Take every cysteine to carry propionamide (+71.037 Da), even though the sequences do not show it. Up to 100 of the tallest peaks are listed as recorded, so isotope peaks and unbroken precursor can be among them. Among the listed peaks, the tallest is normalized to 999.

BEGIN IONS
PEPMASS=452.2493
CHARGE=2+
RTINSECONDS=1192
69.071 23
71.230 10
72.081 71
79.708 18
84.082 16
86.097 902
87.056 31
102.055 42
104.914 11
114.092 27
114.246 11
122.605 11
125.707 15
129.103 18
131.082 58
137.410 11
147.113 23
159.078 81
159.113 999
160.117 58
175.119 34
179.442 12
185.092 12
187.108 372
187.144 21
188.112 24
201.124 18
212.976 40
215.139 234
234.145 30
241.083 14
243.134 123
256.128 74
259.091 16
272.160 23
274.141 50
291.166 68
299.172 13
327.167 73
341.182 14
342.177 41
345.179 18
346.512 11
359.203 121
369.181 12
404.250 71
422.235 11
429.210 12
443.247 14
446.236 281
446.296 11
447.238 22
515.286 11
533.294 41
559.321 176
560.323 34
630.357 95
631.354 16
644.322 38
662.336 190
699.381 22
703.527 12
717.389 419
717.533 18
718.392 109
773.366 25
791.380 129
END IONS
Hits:
- SVSALSPSR, 99%
Modified residues: none | Elemental formula: C37H66N12O14 | Intensity explained: 74% | Neutral mass: 902.484 Da | Order taken from the database: S1-V2, P7-S8
Matched peaks: 175.119 y1, 359.203 y3, 446.236 y4, 559.321 y5, 630.357 y6, 717.389 y7, 187.108 b2, 274.141 b3, 345.179 b4, 342.177 y3-NH3, 429.210 y4-NH3, 699.381 y7-H2O, 256.128 b3-H2O, 327.167 b4-H2O, 159.113 a2, 443.247 prec-H2O^2, 131.082 int. SA-CO, 159.078 int. SA, 185.092 int. SP, 201.124 int. LS, 272.160 int. SAL, 72.081 V immonium, 86.097 L/I immonium, 160.117 a2 M+1, 188.112 b2 M+1, 447.238 y4 M+1, 560.323 y5 M+1, 718.392 y7 M+1

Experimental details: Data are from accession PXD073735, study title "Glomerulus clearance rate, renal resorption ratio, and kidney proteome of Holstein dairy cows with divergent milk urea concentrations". The sample was taken from Bos taurus. Experimental condition: strain: German Holstein; material: kidney cortex and medulla; medium: total mixed ration, 15% crude protein. The protease used was trypsin. The data come from Q Exactive HF.